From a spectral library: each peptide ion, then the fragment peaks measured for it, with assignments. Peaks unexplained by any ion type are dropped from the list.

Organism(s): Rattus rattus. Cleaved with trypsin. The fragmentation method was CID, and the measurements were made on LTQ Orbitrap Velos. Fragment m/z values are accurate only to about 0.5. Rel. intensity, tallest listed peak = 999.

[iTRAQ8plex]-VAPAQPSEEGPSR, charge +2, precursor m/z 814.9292
376.35 116 a1
404.34 592 b1
405.30 54 b1 isotope
416.29 168 y4
417.24 33 y4 isotope
447.40 37 a2
475.35 406 b2
476.43 53 b2 isotope
527.29 26 y5-H2O
545.24 101 y5
546.18 32 y5 isotope
643.52 54 b4
674.51 25 y6
771.55 194 b5
772.49 78 b5 isotope
841.43 22 y8-NH3
858.46 384 y8
859.54 120 y8 isotope
969.53 37 y9-NH3
986.45 45 y9
1057.60 86 y10
1058.63 22 y10 isotope
1066.63 25 b8-H2O
1084.72 81 b8
1085.62 29 b8 isotope
1137.64 41 y11-NH3
1154.54 999 y11
1155.54 461 y11 isotope
1207.57 65 y12-H2O
1213.58 118 b9
1214.64 47 b9 isotope
1225.57 826 y12
1226.55 442 y12 isotope
Assignment confidence: 0.99

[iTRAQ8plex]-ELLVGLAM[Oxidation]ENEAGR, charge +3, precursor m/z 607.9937
175.16 22 y1
232.19 176 y2
303.26 197 y3
408.93 293 b5++
411.89 186 y7++
432.34 200 y4
433.32 38 y4 isotope
434.34 71 b1
447.39 231 y8++
465.48 474 b6++
500.96 536 b7++
503.89 148 y9++
528.30 40 y5-H2O
532.41 389 y10++
546.27 484 y5
574.50 170 b8++
581.97 196 y11++
657.38 87 y6-H2O
660.50 628 b3
661.52 114 b3 isotope
675.40 575 y6
676.41 114 y6 isotope
741.59 65 b4-H2O
759.59 846 b4
796.24 253 b12++
805.40 131 y7-NH3
806.47 35 y7-NH3 isotope
816.61 999 b5
817.59 246 b5 isotope
822.44 737 y7
823.42 241 y7 isotope
875.49 52 y8-H2O
893.45 546 y8
894.48 168 y8 isotope
929.70 463 b6
930.69 132 b6 isotope
1000.73 244 b7
1001.66 95 b7 isotope
1006.56 51 y9
1063.64 140 y10
1064.62 72 y10 isotope
1147.68 39 b8
Assignment confidence: 0.99

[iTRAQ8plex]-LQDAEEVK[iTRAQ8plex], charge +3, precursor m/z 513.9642
275.86 61 y2++
366.88 61 b4++
395.79 26 y4-H2O++
404.96 23 y4++
418.41 115 b1
419.48 15 b1 isotope
431.45 153 b5++ or y5-H2O++
451.43 999 y1
452.42 117 y1 isotope
545.40 284 b7++
550.42 317 y2
551.40 43 y2 isotope
562.14 31 y7++
661.53 187 b3 or y3-H2O
679.52 110 y3
680.52 26 y3 isotope
732.51 162 b4
733.52 44 b4 isotope
808.56 37 y4
809.53 10 y4 isotope
861.54 110 b5
990.59 333 b6
991.58 115 b6 isotope
Assignment confidence: 0.99